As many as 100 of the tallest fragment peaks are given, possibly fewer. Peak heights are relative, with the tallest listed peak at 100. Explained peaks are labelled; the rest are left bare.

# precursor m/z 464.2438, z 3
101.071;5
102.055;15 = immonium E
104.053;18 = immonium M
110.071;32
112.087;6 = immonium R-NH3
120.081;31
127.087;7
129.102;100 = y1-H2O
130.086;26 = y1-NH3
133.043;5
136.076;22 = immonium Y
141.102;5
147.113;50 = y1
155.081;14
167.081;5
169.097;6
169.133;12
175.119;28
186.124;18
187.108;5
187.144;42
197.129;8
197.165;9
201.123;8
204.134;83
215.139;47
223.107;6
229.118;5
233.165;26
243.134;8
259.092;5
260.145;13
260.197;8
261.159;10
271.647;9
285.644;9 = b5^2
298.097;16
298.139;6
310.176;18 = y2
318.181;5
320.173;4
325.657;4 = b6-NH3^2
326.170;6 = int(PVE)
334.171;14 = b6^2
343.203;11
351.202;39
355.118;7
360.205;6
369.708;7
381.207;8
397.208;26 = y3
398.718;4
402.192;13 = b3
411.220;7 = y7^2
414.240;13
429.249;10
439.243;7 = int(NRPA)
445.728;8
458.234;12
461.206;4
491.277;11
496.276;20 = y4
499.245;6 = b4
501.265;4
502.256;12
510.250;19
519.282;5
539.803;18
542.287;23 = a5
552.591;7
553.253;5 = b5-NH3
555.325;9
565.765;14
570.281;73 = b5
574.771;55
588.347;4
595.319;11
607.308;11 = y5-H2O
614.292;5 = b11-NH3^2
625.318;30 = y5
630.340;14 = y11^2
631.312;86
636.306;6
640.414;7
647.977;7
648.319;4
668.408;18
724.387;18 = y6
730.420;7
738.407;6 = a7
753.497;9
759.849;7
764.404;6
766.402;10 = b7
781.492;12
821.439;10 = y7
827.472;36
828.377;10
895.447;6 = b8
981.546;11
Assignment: MNRPAPVEVSYK (prob. 99%)
Monoisotopic mass: 1389.7075 Da; Precursor error: +1.5 ppm; Intensity explained: 36%; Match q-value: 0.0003; Protein's organism: Homo sapiens; Observed mass: 1389.710 Da; Order taken from the database: N2-R3

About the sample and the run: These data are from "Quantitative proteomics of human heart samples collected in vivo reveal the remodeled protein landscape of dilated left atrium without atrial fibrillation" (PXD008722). In terms of species, the sample is from Homo sapiens. Recorded for this sample: material: right atrium biopsy; clinical group: mitral valve regurgitation; fraction: 7. Cleaved with trypsin. The spectra come from Q Exactive, and fragmentation was by HCD.